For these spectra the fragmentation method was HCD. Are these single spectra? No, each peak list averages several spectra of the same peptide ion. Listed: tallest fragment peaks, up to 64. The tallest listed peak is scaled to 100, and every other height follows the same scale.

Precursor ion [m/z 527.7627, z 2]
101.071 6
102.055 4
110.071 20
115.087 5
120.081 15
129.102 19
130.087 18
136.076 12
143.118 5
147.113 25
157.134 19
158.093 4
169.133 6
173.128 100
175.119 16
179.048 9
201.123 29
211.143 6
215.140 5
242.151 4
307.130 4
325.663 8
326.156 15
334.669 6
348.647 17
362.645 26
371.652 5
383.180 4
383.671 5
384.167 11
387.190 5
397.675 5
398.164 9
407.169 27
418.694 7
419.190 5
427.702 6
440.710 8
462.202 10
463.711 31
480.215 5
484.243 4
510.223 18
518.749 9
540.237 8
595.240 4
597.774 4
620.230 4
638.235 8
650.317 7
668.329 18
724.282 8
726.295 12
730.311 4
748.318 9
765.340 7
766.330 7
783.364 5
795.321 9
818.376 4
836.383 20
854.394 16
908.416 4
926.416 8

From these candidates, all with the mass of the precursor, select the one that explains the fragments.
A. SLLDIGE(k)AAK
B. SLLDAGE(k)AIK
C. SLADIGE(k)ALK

Choose C, SLADIGE(k)ALK.

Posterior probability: 99%
Labelled peaks:
ion	m/z
y1 +K	147.113
y6	668.329
y6++	334.669
y7 +D	783.364
y8 +A	854.394
y8++	427.702
y9++ +L	484.243
b2 +SL	201.123
b4 +AD	387.190
b7 +IGE(k)	724.282
b8 +A	795.321
b9 +L	908.416
y1-H2O	129.102
y1-NH3	130.087
y4-H2O	480.215
y6-H2O	650.317
y6-H2O++	325.663
y6-NH3++	326.156
y7-H2O	765.340
y7-NH3	766.330
y7-H2O++	383.180
y7-NH3++	383.671
y8-H2O	836.383
y8-H2O++	418.694
y8-NH3++	419.190
a2	173.128
precursor-H2O++	518.749